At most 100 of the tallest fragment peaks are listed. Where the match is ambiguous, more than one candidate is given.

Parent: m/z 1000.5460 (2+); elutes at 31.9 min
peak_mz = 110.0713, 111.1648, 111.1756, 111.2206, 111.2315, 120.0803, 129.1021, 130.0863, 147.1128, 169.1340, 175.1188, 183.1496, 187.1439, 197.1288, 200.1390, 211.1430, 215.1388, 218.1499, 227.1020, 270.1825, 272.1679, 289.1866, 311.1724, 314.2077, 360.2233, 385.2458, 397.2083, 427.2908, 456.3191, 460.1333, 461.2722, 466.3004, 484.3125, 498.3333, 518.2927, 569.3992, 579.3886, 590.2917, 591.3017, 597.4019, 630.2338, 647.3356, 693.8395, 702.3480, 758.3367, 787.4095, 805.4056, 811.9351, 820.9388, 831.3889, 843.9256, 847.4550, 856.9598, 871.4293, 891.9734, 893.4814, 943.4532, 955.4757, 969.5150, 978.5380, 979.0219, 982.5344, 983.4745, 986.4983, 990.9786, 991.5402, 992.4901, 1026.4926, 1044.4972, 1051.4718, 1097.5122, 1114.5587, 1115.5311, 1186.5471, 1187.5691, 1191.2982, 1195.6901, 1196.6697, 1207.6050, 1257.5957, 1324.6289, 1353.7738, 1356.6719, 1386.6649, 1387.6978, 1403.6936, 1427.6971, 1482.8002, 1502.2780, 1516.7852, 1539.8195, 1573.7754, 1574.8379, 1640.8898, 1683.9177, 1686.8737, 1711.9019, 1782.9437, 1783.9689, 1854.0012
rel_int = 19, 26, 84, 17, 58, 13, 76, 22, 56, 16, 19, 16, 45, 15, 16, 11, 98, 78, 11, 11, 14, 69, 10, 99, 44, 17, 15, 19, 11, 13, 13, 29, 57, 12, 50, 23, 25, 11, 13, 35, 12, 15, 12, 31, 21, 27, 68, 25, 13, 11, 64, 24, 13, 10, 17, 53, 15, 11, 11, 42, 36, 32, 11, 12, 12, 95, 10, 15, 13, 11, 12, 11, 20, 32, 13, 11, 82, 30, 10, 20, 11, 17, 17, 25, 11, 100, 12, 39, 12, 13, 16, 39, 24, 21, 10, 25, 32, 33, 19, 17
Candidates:
1. TLVLGLPVRMDGTEGTAAAK - 70%
2. TLVLGIPVRMDGTEGTAAAK - 30%
Measured neutral mass: 1999.077 Da
Peak identities (first sequence): 129.1021: y1-H2O | 130.0863: y1-NH3 | 147.1128: y1 | 183.1496: int. LP-CO | 187.1439: a2 | 197.1288: b2-H2O | 200.1390: y2-H2O | 211.1430: int. LP | 215.1388: b2 | 218.1499: y2 | 270.1825: int. VLG | 289.1866: y3 | 314.2077: b3 | 360.2233: y4 | 427.2908: b4 | 456.3191: a5 | 461.2722: y5 | 466.3004: b5-H2O | 484.3125: b5 | 518.2927: y6 | 569.3992: a6 | 579.3886: b6-H2O | 597.4019: b6 | 647.3356: y7 | 693.8395: y14-NH3++ | 702.3480: y14++ | 787.4095: y16++ | 805.4056: y9 | 811.9351: b16-H2O++ | 820.9388: b16++ | 847.4550: b17-H2O++ | 891.9734: b18++ | 893.4814: y18++ | 991.5402: p-H2O++ | 1051.4718: y11 | 1195.6901: b11 | 1386.6649: y14-NH3 | 1403.6936: y14 | 1482.8002: b14 | 1516.7852: y15 | 1539.8195: b15 | 1683.9177: a17 | 1686.8737: y17 | 1711.9019: b17 | 1782.9437: b18

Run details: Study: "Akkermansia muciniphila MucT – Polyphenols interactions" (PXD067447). Organism of origin: Akkermansia muciniphila ATCC BAA-835. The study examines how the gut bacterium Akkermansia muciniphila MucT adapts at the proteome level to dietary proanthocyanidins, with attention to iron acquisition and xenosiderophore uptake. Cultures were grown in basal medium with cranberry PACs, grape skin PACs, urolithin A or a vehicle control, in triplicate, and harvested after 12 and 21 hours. Enzyme used for proteolysis: trypsin. Instrument: Orbitrap Exploris 480 (fragmentation by HCD).